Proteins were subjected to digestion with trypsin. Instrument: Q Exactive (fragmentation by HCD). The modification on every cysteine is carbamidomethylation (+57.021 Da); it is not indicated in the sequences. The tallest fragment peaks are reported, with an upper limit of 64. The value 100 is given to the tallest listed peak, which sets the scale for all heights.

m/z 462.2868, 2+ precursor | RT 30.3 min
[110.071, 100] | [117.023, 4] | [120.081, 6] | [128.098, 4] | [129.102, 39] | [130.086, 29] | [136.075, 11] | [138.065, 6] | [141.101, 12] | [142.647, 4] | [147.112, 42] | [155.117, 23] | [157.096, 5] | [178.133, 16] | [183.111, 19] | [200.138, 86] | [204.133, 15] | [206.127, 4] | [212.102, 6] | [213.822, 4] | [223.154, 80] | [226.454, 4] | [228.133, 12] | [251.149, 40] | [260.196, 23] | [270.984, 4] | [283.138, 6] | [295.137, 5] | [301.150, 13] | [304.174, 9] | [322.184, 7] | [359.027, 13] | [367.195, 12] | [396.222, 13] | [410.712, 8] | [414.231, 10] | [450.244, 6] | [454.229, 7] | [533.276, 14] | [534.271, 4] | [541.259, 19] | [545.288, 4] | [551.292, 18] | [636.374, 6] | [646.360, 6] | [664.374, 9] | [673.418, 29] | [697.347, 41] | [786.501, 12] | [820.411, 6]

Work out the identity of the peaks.
147.11 is y1 +K, 260.20 is y2 +L, 673.42 is y6, 786.50 is y7 +I, 251.15 is b2 +HI, 322.18 is b3 +A, 450.24 is b4 +Q, 551.29 is b5 +T, 664.37 is b6 +L, 129.10 is y1-18, 130.09 is y1-17, 304.17 is b3-18, 533.28 is b5-18, 534.27 is b5-17, 646.36 is b6-18, 223.15 is a2, 636.37 is a6, 283.14 is int(AQT-18), 301.15 is int(AQT), 414.23 is int(IAQT), 110.07 is imm. H

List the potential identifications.
HIAQTLLK
Confidence: confident

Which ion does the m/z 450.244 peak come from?
m/z 450.244 corresponds to b4, i.e. the first 4 residues (HIAQ), charge 1+.

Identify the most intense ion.
The ion imm. H accounts for m/z 110.071: the immonium ion of histidine.

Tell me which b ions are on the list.
b2, b3, b4, b5 and b6.